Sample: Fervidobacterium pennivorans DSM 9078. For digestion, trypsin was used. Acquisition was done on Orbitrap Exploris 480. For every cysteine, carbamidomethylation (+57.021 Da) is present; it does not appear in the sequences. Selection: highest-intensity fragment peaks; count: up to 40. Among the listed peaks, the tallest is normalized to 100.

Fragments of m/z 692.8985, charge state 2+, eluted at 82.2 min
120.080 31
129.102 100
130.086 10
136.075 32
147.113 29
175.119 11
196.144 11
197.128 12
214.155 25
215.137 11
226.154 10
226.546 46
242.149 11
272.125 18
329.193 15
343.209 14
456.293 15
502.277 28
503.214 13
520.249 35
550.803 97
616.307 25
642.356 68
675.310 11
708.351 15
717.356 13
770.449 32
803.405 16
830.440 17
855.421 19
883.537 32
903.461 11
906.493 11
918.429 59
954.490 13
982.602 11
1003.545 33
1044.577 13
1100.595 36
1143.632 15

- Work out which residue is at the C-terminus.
  K = lysine.

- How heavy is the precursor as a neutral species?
  M = (m/z − 1.00728) × 2 = 1383.782 Da.

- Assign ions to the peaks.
  129.102 (y1-H2O), 130.086 (y1-NH3), 147.113 (y1), 214.155 (a2), 242.149 (b2), 616.307 (y5), 717.356 (y6), 830.440 (y7), 1044.577 (y9), 1143.632 (y10)

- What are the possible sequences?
  QIVTIITPWGEK (prob. 0.90) / LGIPPAEAIEFVK at M+1 (prob. 0.05)

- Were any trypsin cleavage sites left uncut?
  It has none.

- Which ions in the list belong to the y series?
  y1, y5, y6, y7, y9 and y10.

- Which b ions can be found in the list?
  b2.